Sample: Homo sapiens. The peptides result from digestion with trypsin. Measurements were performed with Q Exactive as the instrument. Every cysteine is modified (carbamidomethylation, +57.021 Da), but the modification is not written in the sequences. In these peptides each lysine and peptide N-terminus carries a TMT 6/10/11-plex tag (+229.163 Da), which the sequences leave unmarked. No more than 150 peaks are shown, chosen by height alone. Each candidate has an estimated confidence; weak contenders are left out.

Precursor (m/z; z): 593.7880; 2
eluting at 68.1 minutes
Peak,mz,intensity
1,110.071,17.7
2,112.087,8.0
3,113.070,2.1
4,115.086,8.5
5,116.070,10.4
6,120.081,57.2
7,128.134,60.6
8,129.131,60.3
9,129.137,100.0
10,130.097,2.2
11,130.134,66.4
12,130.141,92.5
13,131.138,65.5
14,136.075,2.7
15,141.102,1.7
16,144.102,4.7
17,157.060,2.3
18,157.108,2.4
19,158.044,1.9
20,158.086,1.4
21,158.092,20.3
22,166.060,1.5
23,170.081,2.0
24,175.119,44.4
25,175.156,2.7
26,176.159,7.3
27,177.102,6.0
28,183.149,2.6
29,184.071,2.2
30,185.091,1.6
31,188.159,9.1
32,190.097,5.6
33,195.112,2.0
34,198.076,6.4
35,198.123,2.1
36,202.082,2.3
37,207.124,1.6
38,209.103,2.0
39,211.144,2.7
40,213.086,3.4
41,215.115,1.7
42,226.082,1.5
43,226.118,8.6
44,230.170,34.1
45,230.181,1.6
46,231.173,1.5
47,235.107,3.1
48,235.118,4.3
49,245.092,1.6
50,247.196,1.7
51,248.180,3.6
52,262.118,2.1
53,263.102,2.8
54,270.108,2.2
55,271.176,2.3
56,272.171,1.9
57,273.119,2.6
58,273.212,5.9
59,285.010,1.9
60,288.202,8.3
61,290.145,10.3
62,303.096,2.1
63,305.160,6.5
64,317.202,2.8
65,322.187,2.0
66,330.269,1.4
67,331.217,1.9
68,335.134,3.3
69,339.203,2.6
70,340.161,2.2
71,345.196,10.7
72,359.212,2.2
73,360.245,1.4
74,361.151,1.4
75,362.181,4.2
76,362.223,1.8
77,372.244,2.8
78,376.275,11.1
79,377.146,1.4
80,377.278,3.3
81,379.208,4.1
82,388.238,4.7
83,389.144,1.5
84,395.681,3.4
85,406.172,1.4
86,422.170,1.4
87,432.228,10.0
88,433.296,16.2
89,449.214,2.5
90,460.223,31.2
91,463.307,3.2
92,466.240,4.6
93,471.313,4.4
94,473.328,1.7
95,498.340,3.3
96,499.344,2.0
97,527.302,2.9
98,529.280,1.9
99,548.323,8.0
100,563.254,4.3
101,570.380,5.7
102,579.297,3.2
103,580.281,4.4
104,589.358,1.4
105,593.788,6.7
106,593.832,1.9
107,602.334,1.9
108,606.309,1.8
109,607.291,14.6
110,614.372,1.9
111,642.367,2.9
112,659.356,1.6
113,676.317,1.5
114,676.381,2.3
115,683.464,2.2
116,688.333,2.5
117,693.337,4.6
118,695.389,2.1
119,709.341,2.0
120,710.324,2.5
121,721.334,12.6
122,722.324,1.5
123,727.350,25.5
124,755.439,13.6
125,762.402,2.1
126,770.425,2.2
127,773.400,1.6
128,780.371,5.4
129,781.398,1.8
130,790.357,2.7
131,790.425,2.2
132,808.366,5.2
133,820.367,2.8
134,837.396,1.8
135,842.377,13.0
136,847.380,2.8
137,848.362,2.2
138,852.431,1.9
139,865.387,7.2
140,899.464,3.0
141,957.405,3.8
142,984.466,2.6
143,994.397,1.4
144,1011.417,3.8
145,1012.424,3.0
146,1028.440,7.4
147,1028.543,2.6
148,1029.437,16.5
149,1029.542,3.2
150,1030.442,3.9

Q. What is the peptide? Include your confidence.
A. DDFNSGFR
Conf.: secure
Also possible: -

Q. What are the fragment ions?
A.
175.119: y1+
322.187: y2+
379.208: y3+
466.240: y4+
580.281: y5+
727.350: y6+
842.377: y7+
345.196: b1+
460.223: b2+
607.291: b3+
721.334: b4+
808.366: b5+
865.387: b6+
157.108: y1-H2O+
158.092: y1-NH3+
305.160: y2-NH3+
362.181: y3-NH3+
449.214: y4-NH3+
563.254: y5-NH3+
709.341: y6-H2O+
710.324: y6-NH3+
790.357: b5-H2O+
847.380: b6-H2O+
848.362: b6-NH3+
317.202: a1+
432.228: a2+
579.297: a3+
693.337: a4+
780.371: a5+
837.396: a6+
593.788: precursor++
184.071: internal NS-H2O
202.082: internal NS
235.107: internal DF-CO
262.118: internal FN
263.102: internal DF
377.146: internal DFN
406.172: internal FNSG
112.087: R-NH3 immonium
120.081: F immonium
230.170: whole tag
128.134: reporter
129.131: reporter
129.137: reporter
130.134: reporter
130.141: reporter
131.138: reporter
231.173: whole tag iso1
Probably co-isolated: SDPIQEIR, charge 2, m/z 593.84; its peaks: y2+ 288.202, b3+ 529.280, b4+ 642.367, y6+ 755.439, b5+ 770.425, b6+ 899.464